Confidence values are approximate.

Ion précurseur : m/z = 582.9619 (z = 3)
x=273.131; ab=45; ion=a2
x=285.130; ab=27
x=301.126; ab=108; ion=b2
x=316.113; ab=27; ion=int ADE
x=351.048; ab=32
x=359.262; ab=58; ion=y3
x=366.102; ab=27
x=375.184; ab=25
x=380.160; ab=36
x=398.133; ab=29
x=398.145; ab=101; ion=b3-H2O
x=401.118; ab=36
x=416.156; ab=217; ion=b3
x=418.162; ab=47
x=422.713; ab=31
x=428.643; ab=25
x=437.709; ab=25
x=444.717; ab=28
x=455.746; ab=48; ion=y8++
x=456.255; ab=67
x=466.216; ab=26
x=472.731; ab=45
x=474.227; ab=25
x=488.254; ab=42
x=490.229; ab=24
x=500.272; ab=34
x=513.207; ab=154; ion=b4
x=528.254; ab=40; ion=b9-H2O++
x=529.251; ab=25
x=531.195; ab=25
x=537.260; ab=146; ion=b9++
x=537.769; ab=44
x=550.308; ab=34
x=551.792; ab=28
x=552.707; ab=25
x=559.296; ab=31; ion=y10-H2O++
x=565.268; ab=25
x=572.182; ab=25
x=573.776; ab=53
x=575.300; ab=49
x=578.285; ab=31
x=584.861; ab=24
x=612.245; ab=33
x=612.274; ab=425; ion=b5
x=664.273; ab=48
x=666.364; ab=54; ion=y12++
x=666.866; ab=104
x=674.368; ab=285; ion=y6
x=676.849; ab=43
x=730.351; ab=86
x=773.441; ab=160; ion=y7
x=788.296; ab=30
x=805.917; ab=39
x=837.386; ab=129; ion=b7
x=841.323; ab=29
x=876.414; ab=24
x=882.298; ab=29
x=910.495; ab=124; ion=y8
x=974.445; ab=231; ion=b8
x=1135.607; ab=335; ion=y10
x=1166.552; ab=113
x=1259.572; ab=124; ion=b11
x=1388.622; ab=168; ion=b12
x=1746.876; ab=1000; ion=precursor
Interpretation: HYDPVPQHVADEVIK - very strong
Chemical formula: C79H119N21O24
Error: -5.6 ppm
Bond coverage: 9 of 14
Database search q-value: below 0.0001
Protein match: Elongation factor G (fusA, B8H414)
Organism: Caulobacter vibrioides
Neutral mass: 1745.864 Da
Cleavage: one end was not made by the enzyme
Order taken from the database: H1-Y2, P6-Q7, A10-D11, V13-K15

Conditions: The specimen is from Caulobacter vibrioides NA1000. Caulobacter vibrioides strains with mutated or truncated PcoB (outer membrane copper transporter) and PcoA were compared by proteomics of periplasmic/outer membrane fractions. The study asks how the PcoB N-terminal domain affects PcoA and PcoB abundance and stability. Sample conditions: strain: NA1000; medium: PYE. Cleaved with trypsin. Data were collected on timsTOF Pro.